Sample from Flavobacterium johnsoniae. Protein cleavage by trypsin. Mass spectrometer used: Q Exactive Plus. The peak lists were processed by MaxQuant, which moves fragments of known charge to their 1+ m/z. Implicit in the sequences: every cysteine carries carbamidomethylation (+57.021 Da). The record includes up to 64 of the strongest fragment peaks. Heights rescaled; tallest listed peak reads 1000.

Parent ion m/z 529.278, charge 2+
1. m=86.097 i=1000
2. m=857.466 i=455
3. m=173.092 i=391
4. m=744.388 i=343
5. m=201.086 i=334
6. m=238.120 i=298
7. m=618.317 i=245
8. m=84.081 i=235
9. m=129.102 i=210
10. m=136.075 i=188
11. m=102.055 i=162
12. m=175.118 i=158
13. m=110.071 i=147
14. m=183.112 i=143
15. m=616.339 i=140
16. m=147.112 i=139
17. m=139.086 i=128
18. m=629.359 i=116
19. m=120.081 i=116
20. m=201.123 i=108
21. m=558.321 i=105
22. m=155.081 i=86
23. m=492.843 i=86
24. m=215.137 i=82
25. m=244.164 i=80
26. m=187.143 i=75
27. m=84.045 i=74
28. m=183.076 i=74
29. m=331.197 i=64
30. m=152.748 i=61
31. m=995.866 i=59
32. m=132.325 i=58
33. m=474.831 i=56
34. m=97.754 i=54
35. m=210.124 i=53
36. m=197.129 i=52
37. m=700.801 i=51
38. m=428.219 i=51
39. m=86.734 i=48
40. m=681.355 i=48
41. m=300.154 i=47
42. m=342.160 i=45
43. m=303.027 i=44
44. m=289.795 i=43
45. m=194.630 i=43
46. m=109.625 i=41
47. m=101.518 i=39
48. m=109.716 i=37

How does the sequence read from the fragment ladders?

Neutral precursor mass: 1056.541 Da, from m/z 529.278 at charge 2+.

y ions, from the C-terminus, starting at water plus a proton (19.018):
y1 147.112: +128.094 = K
y2 244.164: +97.052 = P
y3 331.197: +87.033 = S
y5 558.321: +227.124 = a mass that would fit A + R, or L/I + N, or Q + V
y6 629.359: +71.038 = A
y7 744.388: +115.029 = D
y8 857.466: +113.078 = L/I
Step from the final y ion to the whole peptide (MH+): 200.08 = a mass that would fit A + E

Result: [200.08]LDA[227.124]SPK, incomplete where a mass is shown. L stands for leucine or isoleucine, which have the same mass.

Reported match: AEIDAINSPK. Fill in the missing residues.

200.08 = AE (calculated 200.080)
227.124 = IN (calculated 227.127)
Whole peptide: calculated 1056.545 Da, measured 1056.541.

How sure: 99%
Fragment matches:
* 86.097 = imm(L/I)
* 857.466 = y8
* 173.092 = a2
* 744.388 = y7
* 201.086 = b2
* 84.081 = imm(K-17)
* 129.102 = y1-18
* 102.055 = imm(E)
* 147.112 = y1
* 629.359 = y6
* 558.321 = y5
* 244.164 = y2
* 84.045 = imm(E-18)
* 183.076 = b2-18
* 331.197 = y3
* 300.154 = internal-IDA